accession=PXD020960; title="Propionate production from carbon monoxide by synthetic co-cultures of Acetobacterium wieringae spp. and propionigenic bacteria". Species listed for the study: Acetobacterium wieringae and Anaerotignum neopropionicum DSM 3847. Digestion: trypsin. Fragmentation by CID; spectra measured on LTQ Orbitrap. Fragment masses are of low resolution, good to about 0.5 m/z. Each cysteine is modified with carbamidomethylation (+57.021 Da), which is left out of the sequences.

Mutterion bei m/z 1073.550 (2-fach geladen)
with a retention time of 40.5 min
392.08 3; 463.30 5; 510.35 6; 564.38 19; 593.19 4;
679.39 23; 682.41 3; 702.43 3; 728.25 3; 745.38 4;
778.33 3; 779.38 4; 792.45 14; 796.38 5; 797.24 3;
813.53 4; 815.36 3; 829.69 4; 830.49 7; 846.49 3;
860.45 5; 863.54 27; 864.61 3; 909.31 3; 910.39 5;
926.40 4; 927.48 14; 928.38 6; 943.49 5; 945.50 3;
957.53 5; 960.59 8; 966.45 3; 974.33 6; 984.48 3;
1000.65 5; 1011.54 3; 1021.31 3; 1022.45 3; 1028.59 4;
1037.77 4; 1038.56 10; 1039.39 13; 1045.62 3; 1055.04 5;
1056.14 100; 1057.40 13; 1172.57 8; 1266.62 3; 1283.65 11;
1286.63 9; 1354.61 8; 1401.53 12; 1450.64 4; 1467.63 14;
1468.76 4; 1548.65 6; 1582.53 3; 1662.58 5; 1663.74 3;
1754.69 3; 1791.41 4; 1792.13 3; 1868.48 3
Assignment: ILQENFDNVPIALDTANMK
Match confidence: about even, 50%
Close rivals: LLQENFDNVPIALDTANMK (about even, 50%)
Observed mass: 2145.085 Da
Peak identities, assuming the first: y8 863.54, y6 679.39, y5 564.38, y7 792.45, b13 1467.63, y13 1401.53, b11 1283.65, y12 1286.63, y11 1172.57, y17²⁺ 960.59, b12 1354.61, y14 1548.65, b8 974.33, b8-NH3 957.53, b7 860.45, y4 463.30, b13-NH3 1450.64, b6 745.38, b13 13C 1468.76, y8-NH3 846.49, y3 392.08, b11-NH3 1266.62, y8 13C 864.61, b16 1754.69, b6-NH3 728.25